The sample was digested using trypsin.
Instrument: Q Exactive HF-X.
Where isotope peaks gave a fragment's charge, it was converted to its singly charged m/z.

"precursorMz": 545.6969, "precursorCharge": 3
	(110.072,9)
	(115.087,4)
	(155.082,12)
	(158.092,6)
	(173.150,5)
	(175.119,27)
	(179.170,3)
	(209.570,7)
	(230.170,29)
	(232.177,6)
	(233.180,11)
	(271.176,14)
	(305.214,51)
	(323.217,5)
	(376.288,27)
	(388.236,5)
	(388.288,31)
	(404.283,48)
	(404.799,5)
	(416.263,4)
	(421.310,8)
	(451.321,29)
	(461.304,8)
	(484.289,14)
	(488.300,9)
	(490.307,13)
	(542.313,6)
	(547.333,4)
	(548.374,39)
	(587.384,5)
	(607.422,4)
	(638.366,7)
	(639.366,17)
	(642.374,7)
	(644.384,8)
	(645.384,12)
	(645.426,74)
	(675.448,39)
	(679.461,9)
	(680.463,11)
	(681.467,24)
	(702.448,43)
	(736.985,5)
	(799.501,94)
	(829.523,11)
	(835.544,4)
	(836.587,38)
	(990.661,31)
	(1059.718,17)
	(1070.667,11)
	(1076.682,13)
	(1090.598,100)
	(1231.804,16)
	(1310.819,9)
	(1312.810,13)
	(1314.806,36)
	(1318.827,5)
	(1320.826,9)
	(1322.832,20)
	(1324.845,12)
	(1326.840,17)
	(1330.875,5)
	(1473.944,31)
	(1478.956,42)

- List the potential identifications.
  (tmtpro)-VK(tmtpro)PGPPK(tmtpro)
Confidence: 0.99

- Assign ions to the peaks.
  m/z 799.50: y5
m/z 645.43: y3
m/z 305.21: cleaved tag
m/z 404.28: b1
m/z 702.45: y4
m/z 548.37: y2
m/z 836.59: b2
m/z 990.66: b4
m/z 451.32: y1
m/z 376.29: a1
m/z 1231.80: y6
m/z 587.38: int K(tmtpro)PG
m/z 323.22: y3^2

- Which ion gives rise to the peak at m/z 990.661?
  That's b4 at m/z 990.661, in other words the first 4 residues (VKPG), charge 1+.

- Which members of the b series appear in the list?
  b1, b2 and b4.

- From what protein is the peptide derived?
  Protein cordon-bleu (COBL, O75128), residues 143 to 149.